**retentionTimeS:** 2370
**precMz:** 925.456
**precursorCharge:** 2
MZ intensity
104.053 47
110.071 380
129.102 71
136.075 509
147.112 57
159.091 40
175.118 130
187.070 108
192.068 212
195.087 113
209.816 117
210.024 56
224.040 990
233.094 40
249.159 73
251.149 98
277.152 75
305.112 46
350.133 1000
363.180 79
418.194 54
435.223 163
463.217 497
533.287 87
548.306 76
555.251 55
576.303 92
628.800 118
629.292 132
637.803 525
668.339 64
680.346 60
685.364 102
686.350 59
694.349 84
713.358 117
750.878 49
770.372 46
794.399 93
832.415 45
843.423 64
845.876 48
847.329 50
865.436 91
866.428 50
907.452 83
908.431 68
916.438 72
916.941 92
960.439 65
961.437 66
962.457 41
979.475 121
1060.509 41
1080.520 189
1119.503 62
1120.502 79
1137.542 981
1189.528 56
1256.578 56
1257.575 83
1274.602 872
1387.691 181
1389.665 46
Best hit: GEYLIHGTNANFGIGMR
Match confidence: 99%
Mods: none; Explained intensity: 75%; Measured neutral mass: 1848.897 Da; Stretches of unproven order: G1-E2, G13-I14, G15-M16
Fragment annotation: 175.118 y1+; 363.180 y3+; 533.287 y5+; 680.346 y6+; 794.399 y7+; 865.436 y8+; 979.475 y9+; 1080.520 y10+; 1137.542 y11+; 1274.602 y12+; 637.803 y12++; 1387.691 y13+; 694.349 y13++; 750.878 y14++; 832.415 y15++; 187.070 b2+; 350.133 b3+; 463.217 b4+; 576.303 b5+; 713.358 b6+; 770.372 b7+; 962.457 y9-NH3+; 1120.502 y11-NH3+; 1256.578 y12-H2O+; 1257.575 y12-NH3+; 628.800 y12-H2O++; 629.292 y12-NH3++; 435.223 a4+; 548.306 a5+; 685.364 a6+; 916.438 prec-H2O++; 916.941 prec-NH3++; 195.087 int(HG); 249.159 int(YL-CO); 251.149 int(IH); 277.152 int(YL); 104.053 M immonium; 110.071 H immonium; 136.075 Y immonium

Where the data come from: The proteins had been digested by trypsin. MS used: Q Exactive HF.